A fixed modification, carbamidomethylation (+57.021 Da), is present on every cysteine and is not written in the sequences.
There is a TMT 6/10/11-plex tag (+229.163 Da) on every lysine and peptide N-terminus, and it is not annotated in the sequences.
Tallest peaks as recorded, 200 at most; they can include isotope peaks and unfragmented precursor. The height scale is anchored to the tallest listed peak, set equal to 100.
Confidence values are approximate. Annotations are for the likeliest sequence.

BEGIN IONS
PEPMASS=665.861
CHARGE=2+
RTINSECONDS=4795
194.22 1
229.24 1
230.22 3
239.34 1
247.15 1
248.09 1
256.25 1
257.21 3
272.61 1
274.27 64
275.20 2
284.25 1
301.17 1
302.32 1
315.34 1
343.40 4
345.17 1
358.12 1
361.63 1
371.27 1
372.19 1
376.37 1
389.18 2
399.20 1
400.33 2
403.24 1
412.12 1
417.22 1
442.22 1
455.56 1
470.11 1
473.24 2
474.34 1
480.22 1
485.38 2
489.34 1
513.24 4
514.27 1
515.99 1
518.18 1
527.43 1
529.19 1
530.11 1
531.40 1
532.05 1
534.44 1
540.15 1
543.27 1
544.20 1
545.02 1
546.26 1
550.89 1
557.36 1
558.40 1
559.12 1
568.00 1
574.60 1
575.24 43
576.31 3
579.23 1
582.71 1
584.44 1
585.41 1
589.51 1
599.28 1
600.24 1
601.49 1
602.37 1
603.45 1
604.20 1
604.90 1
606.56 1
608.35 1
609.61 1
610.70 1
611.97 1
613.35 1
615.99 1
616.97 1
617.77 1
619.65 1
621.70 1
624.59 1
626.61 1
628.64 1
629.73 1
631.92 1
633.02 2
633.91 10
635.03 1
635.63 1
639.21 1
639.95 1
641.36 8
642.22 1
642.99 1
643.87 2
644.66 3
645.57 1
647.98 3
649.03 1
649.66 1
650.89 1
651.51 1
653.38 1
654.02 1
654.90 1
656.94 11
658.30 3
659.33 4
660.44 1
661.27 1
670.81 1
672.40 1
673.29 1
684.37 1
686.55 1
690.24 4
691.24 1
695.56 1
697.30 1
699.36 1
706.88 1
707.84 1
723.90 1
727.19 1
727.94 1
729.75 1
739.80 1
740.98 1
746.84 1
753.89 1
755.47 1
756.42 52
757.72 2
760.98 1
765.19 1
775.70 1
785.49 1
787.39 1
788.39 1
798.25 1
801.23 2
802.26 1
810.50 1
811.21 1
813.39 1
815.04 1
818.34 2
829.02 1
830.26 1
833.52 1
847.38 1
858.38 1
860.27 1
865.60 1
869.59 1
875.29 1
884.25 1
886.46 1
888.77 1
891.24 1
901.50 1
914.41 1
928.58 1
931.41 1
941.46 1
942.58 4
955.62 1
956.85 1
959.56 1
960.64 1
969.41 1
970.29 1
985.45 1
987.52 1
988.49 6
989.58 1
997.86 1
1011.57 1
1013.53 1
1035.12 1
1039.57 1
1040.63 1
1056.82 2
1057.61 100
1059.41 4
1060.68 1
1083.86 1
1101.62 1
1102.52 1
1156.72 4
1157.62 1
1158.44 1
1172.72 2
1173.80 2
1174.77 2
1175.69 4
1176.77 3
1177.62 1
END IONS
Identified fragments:
| m/z | ion |
|---|---|
| 1057.61 | b8 |
| 274.27 | y2 |
| 756.42 | b5 |
| 575.24 | y5 |
| 656.94 | parent-18(2+) |
| 641.36 | b4 |
| 988.49 | y9 |
| 942.58 | b7 |
| 513.24 | b3 |
| 690.24 | y6 |
| 1156.72 | b9 |
| 343.40 | b1 |
| 257.21 | y2-17 |
| 576.31 | y5 M+1 |
| 389.18 | y3 |
| 400.33 | b2 |
| 989.58 | y9 M+1 |
| 514.27 | b3 M+1 |
| 642.22 | b4 M+1 |
| 691.24 | y6 M+1 |
| 1157.62 | b9 M+1 |
Possible peptides:
1. LGLQN[Deamidated]GEDVR | 0.98
Modified residues: deamidation on N5
Elemental formula: C53[13C]4H96N15[15N]O20
Calculated mass: 1329.7091 Da
Share of listed intensity explained: 68%
Cleavages seen: 8 of 9
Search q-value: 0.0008
Organism: Paratrimastix pyriformis

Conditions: Organism(s): Paratrimastix pyriformis. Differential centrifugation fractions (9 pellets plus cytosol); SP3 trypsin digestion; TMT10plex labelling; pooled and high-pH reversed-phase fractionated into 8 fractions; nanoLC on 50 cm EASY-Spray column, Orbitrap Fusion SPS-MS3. The protease here was trypsin. Peptides were fragmented with CID and the spectra were recorded on Orbitrap Fusion. Fragment masses are of low resolution, good to about 0.5 m/z.